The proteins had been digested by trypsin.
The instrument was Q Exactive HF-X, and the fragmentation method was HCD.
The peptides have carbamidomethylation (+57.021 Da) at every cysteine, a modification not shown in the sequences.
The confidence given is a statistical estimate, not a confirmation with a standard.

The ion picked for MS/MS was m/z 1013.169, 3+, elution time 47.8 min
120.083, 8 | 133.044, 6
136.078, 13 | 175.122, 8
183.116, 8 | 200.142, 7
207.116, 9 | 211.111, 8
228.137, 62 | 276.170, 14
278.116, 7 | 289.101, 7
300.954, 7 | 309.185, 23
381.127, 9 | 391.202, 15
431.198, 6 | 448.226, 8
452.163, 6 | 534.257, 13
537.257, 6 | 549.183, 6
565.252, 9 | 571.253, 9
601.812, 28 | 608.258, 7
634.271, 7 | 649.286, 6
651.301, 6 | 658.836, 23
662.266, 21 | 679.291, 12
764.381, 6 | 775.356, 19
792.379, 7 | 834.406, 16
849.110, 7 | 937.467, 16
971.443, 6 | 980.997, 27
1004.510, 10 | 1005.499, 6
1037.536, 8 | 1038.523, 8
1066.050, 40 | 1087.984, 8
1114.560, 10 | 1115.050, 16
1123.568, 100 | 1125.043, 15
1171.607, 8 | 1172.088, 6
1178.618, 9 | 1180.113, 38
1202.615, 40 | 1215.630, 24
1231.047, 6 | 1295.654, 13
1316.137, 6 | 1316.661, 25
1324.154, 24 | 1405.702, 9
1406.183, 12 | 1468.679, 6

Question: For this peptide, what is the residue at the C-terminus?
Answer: Arginine, written R.

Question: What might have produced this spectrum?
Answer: LNYGCALDGISNTQTINPTGLGKDEETR
Probability: 99%

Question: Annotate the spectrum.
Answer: 1123.568: y21^2, 228.137: b2, 1202.615: y11, 1066.050: y20^2, 1180.113: y22^2, 601.812: y11^2, 980.997: y18^2, 1316.661: y12, 1215.630: y23^2, 1324.154: y25^2, 658.836: y12^2, 662.266: b6-17, 775.356: b7-17, 834.406: y7, 1115.050: y21-17^2, 391.202: b3, 276.170: y2, 534.257: y4, 136.078: Imm-Y, 1295.654: y24^2, 679.291: b6, 1004.510: y9, 1114.560: y21-18^2, 381.127: int(YGC), 175.122: y1, 211.111: b2-17, 1037.536: y19^2, 448.226: b4, 278.116: int(NY), 792.379: b7, 289.101: int(GCA), 608.258: b5, 200.142: a2, 649.286: y5, 452.163: int(YGCA), 651.301: a6, 133.044: Imm-C(cam), 431.198: b4-17, 764.381: a7

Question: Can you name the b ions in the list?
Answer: b2, b3, b4, b5, b6 and b7.

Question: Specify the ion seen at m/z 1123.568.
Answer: The signal at m/z 1123.568 corresponds to y21^2, namely the last 21 residues (DGISNTQTINPTGLGKDEETR), charge 2+.